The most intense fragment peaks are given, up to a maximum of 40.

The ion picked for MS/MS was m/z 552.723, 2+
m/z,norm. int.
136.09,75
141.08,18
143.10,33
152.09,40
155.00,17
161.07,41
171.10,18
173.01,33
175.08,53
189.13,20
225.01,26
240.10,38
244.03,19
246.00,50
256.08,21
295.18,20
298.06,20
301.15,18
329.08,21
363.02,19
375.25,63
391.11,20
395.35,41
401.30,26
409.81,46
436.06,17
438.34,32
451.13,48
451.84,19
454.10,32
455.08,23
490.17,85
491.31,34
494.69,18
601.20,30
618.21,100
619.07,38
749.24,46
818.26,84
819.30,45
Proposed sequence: STS[+79.9663]MQDTVR
Estimated confidence: 95%
Close rivals: none
Formula: C39H70N13O20PS
Intensity explained: 50%
Bond coverage: 5 of 8
Protein's organism: Mus musculus
Order not fixed by the main ion series: S1-T2, D6-V8
Identified fragments:
y1	175.08
y4	490.17
y5	618.21
y6	749.24
b2	189.13
y2-18	256.08
y5-17	601.20
y7-98	818.26
y7-98^2	409.81
b2-18	171.10
a2	161.07
y3 or y6^2	375.25
y4 iso1	491.31
y5 iso1	619.07
y7-98 iso1	819.30

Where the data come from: Material from Mus musculus was analysed. Conditions of this sample: material: endothelial cells; extract: phosphopeptide enrichment, TiO2. Analysis was carried out on Orbitrap Fusion Lumos. Expect fragment mass errors of up to 0.5 m/z.